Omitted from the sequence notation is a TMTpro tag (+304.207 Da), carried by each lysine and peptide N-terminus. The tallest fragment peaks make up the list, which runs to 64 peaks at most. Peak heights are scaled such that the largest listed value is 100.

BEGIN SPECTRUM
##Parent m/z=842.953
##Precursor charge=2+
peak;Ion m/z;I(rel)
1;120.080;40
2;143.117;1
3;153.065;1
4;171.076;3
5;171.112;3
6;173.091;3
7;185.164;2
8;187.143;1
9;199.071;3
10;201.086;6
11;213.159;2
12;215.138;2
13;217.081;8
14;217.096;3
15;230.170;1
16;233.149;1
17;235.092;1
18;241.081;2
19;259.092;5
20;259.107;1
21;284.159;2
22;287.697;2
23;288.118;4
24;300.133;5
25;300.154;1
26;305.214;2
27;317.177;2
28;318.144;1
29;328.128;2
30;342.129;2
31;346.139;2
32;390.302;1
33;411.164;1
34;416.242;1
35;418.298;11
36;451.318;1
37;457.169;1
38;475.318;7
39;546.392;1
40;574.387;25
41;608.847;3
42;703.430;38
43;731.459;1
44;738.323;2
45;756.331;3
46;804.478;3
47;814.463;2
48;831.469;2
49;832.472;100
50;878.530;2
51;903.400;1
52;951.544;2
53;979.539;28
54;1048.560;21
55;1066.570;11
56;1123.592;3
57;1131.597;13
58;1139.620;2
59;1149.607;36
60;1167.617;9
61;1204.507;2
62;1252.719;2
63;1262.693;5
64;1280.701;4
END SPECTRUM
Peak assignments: 832.472 b5, 120.080 imm(F), 703.430 b4, 1149.607 b8-H2O, 979.539 b6, 574.387 b3, 1048.560 b7-H2O, 1066.570 b7, 418.298 b1, 1167.617 b8, 217.081 y2-H2O, 475.318 b2, 201.086 internal AE, 259.092 internal EE, 1262.693 b9-H2O, 288.118 y3-H2O, 1280.701 b9, 173.091 internal AE-CO, 171.112 internal VA, 804.478 a5, 951.544 a6, 305.214 tag ion, 213.159 internal LV, 241.081 internal EE-H2O, 185.164 internal LV-CO, 215.138 internal TL, 814.463 b5-H2O, 1139.620 a8, 300.154 internal VAE, 390.302 a1, 235.092 y2, 546.392 a3, 143.117 internal VA-CO, 187.143 internal TL-CO
Potential peptides:
1. IGVEEFSTLVAES, near certain, 99%
Modified residues: only the fixed ones | Molecular formula: C69[13C]7H122N14[15N]2O26 | Intensity explained: 84% | Bond coverage: 10 of 12 | Measured neutral mass: 1683.891 Da

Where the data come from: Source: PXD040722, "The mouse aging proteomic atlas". Organism of origin: Mus musculus. Sample details: strain: C57BL/6J; genotype: wild type; mixed in run: ages 6, 15, 24 and 30 months. Enzyme used for proteolysis: trypsin. Spectra from Orbitrap Fusion Lumos.